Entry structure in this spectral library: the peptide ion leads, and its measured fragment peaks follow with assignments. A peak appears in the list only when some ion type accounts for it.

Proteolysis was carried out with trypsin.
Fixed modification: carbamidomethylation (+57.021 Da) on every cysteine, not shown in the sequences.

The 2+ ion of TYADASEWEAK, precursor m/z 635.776
mass=218.144;height=25 (y2)
mass=237.119;height=519 (a2)
mass=265.113;height=387 (b2)
mass=329.181;height=14 (y3-H2O)
mass=336.152;height=210 (b3)
mass=421.165;height=19 (YADA internal)
mass=451.175;height=46 (b4)
mass=504.204;height=55 (b5-H2O)
mass=522.210;height=25 (b5)
mass=533.269;height=127 (y4)
mass=576.248;height=18 (y10-H2O++)
mass=585.253;height=178 (y10++)
mass=662.305;height=126 (y5)
mass=731.323;height=38 (y6-H2O)
mass=749.341;height=405 (y6)
mass=820.382;height=274 (y7)
mass=917.393;height=18 (y8-H2O)
mass=924.367;height=22 (b8)
mass=935.406;height=405 (y8)
mass=1006.446;height=999 (y9)
Est. probability: 99%

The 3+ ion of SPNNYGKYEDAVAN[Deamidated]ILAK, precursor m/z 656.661
mass=331.232;height=13 (y3)
mass=413.178;height=12 (b4)
mass=527.234;height=24 (b9++)
mass=584.743;height=13 (b10++)
mass=620.262;height=12 (b11++)
mass=630.379;height=110 (y6)
mass=650.656;height=13 (prec-H2O+++)
mass=696.868;height=27 (y13++)
mass=729.441;height=50 (y7)
mass=754.329;height=13 (b14-NH3++)
mass=762.835;height=33 (b14++)
mass=778.398;height=30 (y14++)
mass=835.414;height=26 (y15++)
mass=915.520;height=16 (y9)
mass=1150.451;height=45 (b10-H2O)
mass=1783.868;height=157 (y16)
mass=1880.920;height=62 (y17)
mass=1967.955;height=999 (prec)
Est. probability: 95%